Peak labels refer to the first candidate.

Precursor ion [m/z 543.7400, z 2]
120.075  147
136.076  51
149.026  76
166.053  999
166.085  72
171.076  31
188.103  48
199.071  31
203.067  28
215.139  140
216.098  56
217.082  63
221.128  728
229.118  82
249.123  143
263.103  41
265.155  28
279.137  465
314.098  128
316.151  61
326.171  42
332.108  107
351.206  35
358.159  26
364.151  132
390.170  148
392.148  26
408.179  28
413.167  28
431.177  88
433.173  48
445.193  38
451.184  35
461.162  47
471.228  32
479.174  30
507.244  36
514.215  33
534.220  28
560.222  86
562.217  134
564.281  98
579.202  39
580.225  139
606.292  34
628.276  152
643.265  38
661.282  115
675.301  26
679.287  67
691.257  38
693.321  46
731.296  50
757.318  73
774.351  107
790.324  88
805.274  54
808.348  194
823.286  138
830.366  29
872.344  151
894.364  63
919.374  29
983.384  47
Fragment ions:
166.05  y1
279.14  y2
408.18  y3
507.24  y4
249.12  b2
364.15  b3
451.18  b4
580.23  b5
679.29  b6
215.14  y2-CH4SO
390.17  y3-H2O
774.35  y7-CH4SO
433.17  b4-H2O
562.22  b5-H2O
661.28  b6-H2O
790.32  b7-H2O
221.13  a2
199.07  SE-H2O internal
203.07  DS internal
217.08  SE internal
229.12  EV internal
263.10  FD internal
314.10  DSE-H2O internal
316.15  SEV internal
332.11  DSE internal
358.16  EVE internal
431.18  DSEV internal
445.19  SEVE internal
479.17  FDSE internal
Top hit: TFDSEVELM[Oxidation]
Reliability: 99%
Mods: oxidation on M9; Cleavages seen: 7 of 8; Observed mass: 1085.465 Da; Order not shown by the fragments: T1-F2

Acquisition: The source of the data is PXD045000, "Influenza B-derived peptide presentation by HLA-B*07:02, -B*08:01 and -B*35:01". The biological source of the sample is Homo sapiens. Sample conditions: strain: C1R.B*35:01; material: B-lymphoblastoid cells; genotype: transfected with HLA-B*35:01; treatment: uninfected; extract: HLA class I peptides immunopurified with W6/32 antibody; fraction: pool 3. Note that the peptides were measured with no protease digestion. Instrument of acquisition: Q Exactive.